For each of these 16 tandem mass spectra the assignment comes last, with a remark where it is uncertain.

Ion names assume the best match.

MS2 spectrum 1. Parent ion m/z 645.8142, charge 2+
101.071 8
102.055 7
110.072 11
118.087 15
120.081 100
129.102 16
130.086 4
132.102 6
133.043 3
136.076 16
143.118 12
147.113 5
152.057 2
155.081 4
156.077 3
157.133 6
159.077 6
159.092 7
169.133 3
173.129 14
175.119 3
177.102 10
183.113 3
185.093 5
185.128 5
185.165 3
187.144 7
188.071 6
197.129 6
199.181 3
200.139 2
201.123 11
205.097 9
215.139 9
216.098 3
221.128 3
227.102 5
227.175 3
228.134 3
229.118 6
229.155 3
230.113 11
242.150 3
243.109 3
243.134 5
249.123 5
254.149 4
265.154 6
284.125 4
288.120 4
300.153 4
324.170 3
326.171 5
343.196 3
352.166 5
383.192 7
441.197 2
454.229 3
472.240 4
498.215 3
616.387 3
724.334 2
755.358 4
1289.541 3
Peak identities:
118.087: y1
265.154: y2
159.077: b2
230.113: b3
343.196: b4
472.240: b5
755.358: b8
454.229: b5-H2O
242.150: int GAL
284.125: int EGP
300.153: int LEG
326.171: int PEV
383.192: int GPEV
441.197: int PEVD
102.055: Imm-E
120.081: Imm-F
Putative IDs:
1. TGALEGPEVDGFV (0.90)
Chemical formula: C57H87N13O21
Protein match: Secretagogin (Scgn, Q91WD9)

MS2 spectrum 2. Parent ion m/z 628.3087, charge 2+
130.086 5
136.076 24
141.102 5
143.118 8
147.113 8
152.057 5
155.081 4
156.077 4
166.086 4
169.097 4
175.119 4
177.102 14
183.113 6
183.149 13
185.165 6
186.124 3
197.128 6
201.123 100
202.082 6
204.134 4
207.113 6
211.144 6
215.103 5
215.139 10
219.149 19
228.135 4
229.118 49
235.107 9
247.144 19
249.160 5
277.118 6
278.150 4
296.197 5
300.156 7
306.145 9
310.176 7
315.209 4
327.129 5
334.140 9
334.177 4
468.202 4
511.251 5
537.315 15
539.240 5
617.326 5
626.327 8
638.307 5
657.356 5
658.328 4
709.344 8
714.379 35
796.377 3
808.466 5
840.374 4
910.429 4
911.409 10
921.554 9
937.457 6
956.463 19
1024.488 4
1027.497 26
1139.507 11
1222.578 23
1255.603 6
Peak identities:
626.327: y6
956.463: y9
1027.497: y10
229.118: b2
300.156: b3
937.457: b9
1024.488: b10
215.103: y2-NH3
201.123: a2
1255.603: p
468.202: int GC[Carbamidomethyl]IH
Putative IDs:
1. DLAGC[Carbamidomethyl]IHGLSNV (0.80)

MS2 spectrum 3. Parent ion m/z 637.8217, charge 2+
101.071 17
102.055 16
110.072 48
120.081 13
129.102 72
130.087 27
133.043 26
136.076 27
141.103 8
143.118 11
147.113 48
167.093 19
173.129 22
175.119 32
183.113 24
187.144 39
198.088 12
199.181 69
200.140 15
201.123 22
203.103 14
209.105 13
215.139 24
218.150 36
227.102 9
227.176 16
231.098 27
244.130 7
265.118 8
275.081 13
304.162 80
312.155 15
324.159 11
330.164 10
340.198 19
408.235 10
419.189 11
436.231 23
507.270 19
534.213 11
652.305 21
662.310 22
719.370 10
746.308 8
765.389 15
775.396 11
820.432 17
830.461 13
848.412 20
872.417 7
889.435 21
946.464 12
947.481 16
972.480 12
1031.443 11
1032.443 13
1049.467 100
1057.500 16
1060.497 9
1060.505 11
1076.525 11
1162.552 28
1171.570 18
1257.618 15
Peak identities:
147.113: y1
218.150: y2
946.464: y7
1060.505: y8
215.139: b2
652.305: b5
765.389: b6
1057.500: b8
129.102: y1-H2O
130.087: y1-NH3
200.140: y2-H2O
201.123: y2-NH3
330.164: y3-NH3
312.155: b3-NH3
187.144: a2
102.055: Imm-E
110.072: Imm-H
136.076: Imm-Y
Putative IDs:
1. TLNH[Carbamidomethyl]EIYEAK (0.50)
2. TLNHE[Carbamidomethyl]IYEAK (0.25)
Localization is not certain.

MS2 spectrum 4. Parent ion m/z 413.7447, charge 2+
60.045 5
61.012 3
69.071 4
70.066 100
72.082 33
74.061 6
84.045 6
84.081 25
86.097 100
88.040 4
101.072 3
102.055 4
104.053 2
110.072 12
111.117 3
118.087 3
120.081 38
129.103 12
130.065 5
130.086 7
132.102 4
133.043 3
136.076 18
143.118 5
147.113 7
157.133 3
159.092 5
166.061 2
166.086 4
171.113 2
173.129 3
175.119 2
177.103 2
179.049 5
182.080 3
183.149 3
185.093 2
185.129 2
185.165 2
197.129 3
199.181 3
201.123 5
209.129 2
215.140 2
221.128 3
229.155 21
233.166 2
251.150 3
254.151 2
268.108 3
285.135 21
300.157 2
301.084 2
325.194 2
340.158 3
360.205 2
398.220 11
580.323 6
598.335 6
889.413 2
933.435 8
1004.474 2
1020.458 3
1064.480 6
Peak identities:
132.102: y1
229.155: y2
285.135: b2
398.220: b3
598.335: b5
580.323: b5-H2O
173.129: int IS-CO
185.093: int SP
201.123: int IS
251.150: int HL
60.045: Imm-S
70.066: Imm-P
86.097: Imm-L/I
110.072: Imm-H
120.081: Imm-F
Putative IDs:
1. FHLISPL (0.75)

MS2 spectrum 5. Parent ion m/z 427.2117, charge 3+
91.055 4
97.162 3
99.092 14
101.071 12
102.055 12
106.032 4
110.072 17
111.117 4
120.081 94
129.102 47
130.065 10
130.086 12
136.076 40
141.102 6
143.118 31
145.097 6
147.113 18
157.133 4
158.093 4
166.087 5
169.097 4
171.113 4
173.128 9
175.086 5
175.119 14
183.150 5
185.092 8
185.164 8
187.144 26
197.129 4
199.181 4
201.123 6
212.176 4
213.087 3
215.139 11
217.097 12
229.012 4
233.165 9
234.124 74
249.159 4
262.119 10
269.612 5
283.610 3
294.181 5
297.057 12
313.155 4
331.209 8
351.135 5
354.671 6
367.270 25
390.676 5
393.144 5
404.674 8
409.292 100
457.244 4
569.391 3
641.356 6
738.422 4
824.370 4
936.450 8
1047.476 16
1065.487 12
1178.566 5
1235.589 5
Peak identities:
175.119: y1
331.209: y3
936.450: y8
1065.487: y9
1178.566: y10
215.139: b2
158.093: y1-NH3
1047.476: y9-H2O
197.129: b2-H2O
187.144: a2
102.055: Imm-E
Putative IDs:
1. TLEVEIEPGVR and a calcium ion in place of two protons (+37.947 Da), position not fixed by the fragments (0.40)

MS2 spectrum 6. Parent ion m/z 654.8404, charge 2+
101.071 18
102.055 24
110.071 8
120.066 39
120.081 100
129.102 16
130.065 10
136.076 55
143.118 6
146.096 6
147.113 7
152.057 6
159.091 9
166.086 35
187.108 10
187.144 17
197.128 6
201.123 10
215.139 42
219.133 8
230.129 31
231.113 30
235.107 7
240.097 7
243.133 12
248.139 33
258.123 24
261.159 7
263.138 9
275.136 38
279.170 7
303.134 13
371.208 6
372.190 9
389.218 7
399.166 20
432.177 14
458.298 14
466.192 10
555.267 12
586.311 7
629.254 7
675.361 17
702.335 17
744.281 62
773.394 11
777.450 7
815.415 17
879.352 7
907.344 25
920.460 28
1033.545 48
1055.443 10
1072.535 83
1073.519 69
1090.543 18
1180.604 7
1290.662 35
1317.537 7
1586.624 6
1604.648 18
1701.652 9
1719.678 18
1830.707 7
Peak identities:
120.066: y1
219.133: y2
773.394: y6
920.460: y7
1033.545: y8
1180.604: y9
389.218: b3
1090.543: b8
102.055: y1-H2O
201.123: y2-H2O
258.123: b2-H2O
371.208: b3-H2O
372.190: b3-NH3
675.361: b5-NH3
1072.535: b8-H2O
1073.519: b8-NH3
586.311: b9-H2O^2
101.071: a1
248.139: a2
261.159: int FL
399.166: int PWD
555.267: int RPWD
120.081: Imm-F
159.091: Imm-W
Putative IDs:
1. QFLFRPWDVT (0.99)
Chemical formula: C64H89N15O15
Protein match: Ubiquitin-like modifier-activating enzyme 1 (Uba1, Q02053)

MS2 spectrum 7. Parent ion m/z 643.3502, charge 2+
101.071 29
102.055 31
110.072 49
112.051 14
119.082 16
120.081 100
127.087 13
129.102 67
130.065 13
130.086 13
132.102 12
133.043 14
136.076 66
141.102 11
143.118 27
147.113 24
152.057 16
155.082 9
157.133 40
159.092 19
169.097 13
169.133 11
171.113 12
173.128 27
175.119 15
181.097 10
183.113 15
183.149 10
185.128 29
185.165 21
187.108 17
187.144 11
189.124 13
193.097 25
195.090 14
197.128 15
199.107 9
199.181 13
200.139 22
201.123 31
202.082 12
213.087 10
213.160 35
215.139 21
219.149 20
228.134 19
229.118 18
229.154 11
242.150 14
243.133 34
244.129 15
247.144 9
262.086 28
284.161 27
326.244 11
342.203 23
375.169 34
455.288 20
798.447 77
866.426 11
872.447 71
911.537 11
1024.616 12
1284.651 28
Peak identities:
175.119: y1
798.447: y7
911.537: y8
1024.616: y9
262.086: b2
375.169: b3
101.071: Imm-Q
133.043: Imm-C(cam)
Putative IDs:
1. TC[Carbamidomethyl]LLPQLTSPR (0.60)

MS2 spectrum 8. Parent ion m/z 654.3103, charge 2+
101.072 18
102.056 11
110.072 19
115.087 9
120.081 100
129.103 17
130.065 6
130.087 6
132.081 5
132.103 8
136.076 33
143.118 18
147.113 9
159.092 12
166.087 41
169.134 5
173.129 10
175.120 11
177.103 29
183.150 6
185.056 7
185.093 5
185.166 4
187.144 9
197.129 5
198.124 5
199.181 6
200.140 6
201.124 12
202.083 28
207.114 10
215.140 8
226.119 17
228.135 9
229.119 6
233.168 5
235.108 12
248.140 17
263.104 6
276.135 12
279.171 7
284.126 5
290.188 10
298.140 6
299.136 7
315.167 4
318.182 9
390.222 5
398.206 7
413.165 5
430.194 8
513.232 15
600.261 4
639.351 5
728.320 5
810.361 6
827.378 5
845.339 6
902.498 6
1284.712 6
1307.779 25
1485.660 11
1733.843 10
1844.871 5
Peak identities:
166.087: y1
279.171: y2
202.083: b2
315.167: b3
430.194: b4
728.320: b7
185.056: b2-NH3
298.140: b3-NH3
413.165: b4-NH3
810.361: b8-NH3
299.136: int PSN
398.206: int PSNV
513.232: int PSNVD
600.261: int PSNVDS
120.081: Imm-F
Putative IDs:
1. SNLDPSNVDSLF (0.99)
Chemical formula: C56H86N14O22
Protein match: Dolichyl-diphosphooligosaccharide--protein glycosyltransferase subunit 2 (Rpn2, Q9DBG6)

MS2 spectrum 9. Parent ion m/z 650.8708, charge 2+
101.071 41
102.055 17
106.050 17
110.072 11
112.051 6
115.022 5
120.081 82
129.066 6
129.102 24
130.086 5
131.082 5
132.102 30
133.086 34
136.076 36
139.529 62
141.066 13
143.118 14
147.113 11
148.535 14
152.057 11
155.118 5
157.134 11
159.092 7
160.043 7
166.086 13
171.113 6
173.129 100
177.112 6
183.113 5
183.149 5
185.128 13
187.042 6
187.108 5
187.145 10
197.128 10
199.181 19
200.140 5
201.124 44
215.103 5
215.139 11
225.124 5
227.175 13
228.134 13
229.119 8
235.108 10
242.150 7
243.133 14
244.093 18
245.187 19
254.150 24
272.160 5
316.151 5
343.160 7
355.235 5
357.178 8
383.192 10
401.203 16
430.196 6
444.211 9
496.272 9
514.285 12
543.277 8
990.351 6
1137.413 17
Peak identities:
132.102: y1
245.187: y2
272.160: b3
401.203: b4
514.285: b5
227.175: y2-H2O
355.235: y3-H2O
141.066: b2-H2O
254.150: b3-H2O
383.192: b4-H2O
496.272: b5-H2O
131.082: a2
101.071: Imm-Q
102.055: Imm-E
Putative IDs:
1. GTIEILSDVQLI (0.90)
Chemical formula: C58H101N13O20
Protein match: Large ribosomal subunit protein uL10 (Rplp0, P14869)

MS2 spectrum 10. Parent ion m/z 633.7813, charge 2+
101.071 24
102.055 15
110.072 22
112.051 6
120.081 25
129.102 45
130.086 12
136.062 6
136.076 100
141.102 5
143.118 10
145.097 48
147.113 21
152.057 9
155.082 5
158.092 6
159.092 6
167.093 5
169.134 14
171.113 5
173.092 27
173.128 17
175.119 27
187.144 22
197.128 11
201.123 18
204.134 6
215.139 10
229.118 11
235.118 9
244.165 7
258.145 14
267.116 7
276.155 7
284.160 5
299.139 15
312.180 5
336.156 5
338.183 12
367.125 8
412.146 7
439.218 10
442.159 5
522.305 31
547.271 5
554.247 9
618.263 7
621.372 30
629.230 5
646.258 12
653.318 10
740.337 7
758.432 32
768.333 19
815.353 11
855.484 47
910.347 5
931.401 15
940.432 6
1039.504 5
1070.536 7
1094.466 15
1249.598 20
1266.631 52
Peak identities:
147.113: y1
276.155: y2
439.218: y3
554.247: y4
653.318: y5
768.333: y6
931.401: y7
1094.466: y8
173.092: b2
336.156: b3
129.102: y1-H2O
130.086: y1-NH3
258.145: y2-H2O
155.082: b2-H2O
145.097: a2
442.159: int YYD
102.055: Imm-E
136.076: Imm-Y
Putative IDs:
1. TAYYDVDYEK (0.99)
Chemical formula: C58H79N11O21
Protein match: Protein disulfide-isomerase A3 (Pdia3, P27773)

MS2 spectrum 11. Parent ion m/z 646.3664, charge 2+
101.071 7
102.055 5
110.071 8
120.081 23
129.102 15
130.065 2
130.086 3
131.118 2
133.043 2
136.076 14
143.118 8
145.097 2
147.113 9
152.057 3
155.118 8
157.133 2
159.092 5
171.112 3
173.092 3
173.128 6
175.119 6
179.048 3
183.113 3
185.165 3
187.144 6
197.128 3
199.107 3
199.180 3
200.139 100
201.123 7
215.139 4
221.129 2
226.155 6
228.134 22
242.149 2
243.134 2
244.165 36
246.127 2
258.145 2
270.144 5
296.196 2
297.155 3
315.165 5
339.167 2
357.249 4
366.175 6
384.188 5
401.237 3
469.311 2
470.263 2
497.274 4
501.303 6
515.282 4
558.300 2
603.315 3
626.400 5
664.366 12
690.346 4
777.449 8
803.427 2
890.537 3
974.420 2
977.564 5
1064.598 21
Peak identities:
147.113: y1
244.165: y2
357.249: y3
501.303: y5
664.366: y6
777.449: y7
890.537: y8
977.564: y9
1064.598: y10
228.134: b2
315.165: b3
515.282: b5
129.102: y1-H2O
130.086: y1-NH3
226.155: y2-H2O
297.155: b3-H2O
384.188: b4-H2O
497.274: b5-H2O
200.139: a2
173.128: int LS-CO
183.113: int LS-H2O
201.123: int LS
258.145: int GSI
401.237: int LSSL
136.076: Imm-Y
Putative IDs:
1. [Carbamidomethyl]-GLSSLLYGSIPK (0.70)

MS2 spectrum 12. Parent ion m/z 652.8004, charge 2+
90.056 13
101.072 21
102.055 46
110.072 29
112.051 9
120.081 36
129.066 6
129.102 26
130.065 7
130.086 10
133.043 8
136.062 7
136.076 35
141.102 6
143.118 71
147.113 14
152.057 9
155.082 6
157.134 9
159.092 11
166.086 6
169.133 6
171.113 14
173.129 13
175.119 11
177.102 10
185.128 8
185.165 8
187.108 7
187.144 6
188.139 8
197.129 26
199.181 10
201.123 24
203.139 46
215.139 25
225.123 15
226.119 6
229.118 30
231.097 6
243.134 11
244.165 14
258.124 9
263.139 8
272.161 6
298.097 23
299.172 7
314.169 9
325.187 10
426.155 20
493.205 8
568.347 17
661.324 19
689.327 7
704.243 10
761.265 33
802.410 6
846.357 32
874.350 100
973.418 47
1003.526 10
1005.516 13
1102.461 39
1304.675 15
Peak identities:
90.056: y1
203.139: y2
298.097: b2
426.155: b3
704.243: b5
761.265: b6
874.350: b7
973.418: b8
1102.461: b9
185.128: y2-H2O
314.169: y3-H2O
133.043: a1
846.357: a7
101.072: Imm-Q
102.055: Imm-E
110.072: Imm-H
136.076: Imm-Y
Putative IDs:
1. C[Carbamidomethyl]HQYDGLVELA (0.99)
Chemical formula: C56H85N15O19S
Protein match: Sarcoplasmic/endoplasmic reticulum calcium ATPase 2 (Atp2a2, O55143)

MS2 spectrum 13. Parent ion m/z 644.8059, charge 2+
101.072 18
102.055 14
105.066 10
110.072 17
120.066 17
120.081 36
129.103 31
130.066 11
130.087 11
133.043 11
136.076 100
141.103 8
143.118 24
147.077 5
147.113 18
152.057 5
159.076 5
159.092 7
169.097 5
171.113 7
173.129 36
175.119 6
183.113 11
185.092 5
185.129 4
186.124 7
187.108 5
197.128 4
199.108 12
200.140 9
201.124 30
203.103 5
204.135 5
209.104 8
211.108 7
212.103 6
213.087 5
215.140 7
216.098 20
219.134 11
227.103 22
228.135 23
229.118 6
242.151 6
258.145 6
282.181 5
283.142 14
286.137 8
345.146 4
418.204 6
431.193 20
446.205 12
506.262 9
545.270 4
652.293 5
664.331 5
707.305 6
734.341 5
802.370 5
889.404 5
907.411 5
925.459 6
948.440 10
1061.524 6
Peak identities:
120.066: y1
219.134: y2
664.331: y7
201.124: b2
907.411: b10
102.055: y1-H2O
183.113: b2-H2O
889.404: b10-H2O
173.129: a2
212.103: int PGG
283.142: int PGGA
446.205: int PGGAY
545.270: int PGGAYV
136.076: Imm-Y
Putative IDs:
1. SLYSSSPGGAYVT (0.80)

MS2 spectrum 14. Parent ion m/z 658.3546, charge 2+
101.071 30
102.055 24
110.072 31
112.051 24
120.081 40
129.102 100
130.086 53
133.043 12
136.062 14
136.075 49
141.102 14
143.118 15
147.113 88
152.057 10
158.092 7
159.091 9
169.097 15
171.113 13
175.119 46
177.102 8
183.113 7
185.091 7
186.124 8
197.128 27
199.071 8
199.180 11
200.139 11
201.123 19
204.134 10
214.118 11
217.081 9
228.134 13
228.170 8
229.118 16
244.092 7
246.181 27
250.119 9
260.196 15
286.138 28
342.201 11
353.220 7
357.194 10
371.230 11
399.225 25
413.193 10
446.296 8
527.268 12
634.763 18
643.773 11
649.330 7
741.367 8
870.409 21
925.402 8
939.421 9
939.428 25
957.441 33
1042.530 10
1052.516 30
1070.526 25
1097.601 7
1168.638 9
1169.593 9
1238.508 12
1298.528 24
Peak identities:
147.113: y1
246.181: y2
446.296: y4
1097.601: y9
1168.638: y10
413.193: b3
741.367: b6
870.409: b7
957.441: b8
1070.526: b9
1169.593: b10
129.102: y1-H2O
130.086: y1-NH3
228.170: y2-H2O
939.428: b8-H2O
1052.516: b9-H2O
1042.530: a9
102.055: Imm-E
110.072: Imm-H
120.081: Imm-F
Putative IDs:
1. FAH[Carbamidomethyl]TNIESLVK (0.75)

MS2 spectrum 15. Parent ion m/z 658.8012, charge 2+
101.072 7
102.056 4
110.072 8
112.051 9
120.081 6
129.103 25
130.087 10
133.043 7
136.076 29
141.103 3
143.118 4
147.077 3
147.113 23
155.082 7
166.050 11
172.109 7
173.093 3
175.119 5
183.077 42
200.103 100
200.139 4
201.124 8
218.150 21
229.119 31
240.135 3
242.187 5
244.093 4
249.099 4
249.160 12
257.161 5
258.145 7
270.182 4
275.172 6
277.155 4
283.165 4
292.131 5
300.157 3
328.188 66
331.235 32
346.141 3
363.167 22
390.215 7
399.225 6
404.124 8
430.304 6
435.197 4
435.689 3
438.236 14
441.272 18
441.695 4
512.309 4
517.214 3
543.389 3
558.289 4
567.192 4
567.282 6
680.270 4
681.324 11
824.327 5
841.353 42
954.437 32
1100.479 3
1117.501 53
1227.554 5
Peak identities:
147.113: y1
275.172: y2
438.236: y3
567.282: y4
681.324: y5
841.353: y6
954.437: y7
1117.501: y8
200.103: b2
363.167: b3
129.103: y1-H2O
130.087: y1-NH3
257.161: y2-H2O
258.145: y2-NH3
824.327: y6-NH3
1100.479: y8-NH3
1227.554: y9-H2O
183.077: b2-NH3
346.141: b3-NH3
172.109: a2
244.093: int NE
249.160: int YL-CO
277.155: int YL
292.131: int QY
404.124: int C[Carbamidomethyl]NE
567.192: int C[Carbamidomethyl]NEY
101.072: Imm-Q
102.056: Imm-E
133.043: Imm-C(cam)
136.076: Imm-Y
Putative IDs:
1. AQYLC[Carbamidomethyl]NEYQK (0.99)
Chemical formula: C57H85N15O19S
Protein match: Carboxypeptidase E (Cpe, Q00493)

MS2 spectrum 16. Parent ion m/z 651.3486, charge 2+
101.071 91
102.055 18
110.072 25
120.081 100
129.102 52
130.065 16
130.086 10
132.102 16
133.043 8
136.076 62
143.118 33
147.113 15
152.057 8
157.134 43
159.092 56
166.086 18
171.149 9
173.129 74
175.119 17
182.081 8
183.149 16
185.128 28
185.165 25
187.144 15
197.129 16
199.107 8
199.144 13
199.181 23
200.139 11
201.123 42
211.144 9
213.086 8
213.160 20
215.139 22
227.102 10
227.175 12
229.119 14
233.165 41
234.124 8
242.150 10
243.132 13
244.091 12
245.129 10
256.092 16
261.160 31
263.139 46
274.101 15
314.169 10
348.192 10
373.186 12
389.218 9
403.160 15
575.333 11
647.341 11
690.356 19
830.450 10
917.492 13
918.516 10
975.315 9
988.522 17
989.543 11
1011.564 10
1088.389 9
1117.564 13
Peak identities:
175.119: y1
575.333: y4
690.356: y5
917.492: y7
988.522: y8
1117.564: y9
185.128: b2
314.169: b3
157.134: a2
102.055: Imm-E
159.092: Imm-W
Putative IDs:
1. ALEANLDLTWR (0.75)

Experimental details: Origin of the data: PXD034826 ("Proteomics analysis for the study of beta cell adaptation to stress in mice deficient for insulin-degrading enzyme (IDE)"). Sampled organism(s): Mus musculus. Peptides were produced with trypsin as the protease. Analysis was carried out on timsTOF. Multiply charged fragments may be listed at their singly charged m/z, since the data were charge-deconvoluted.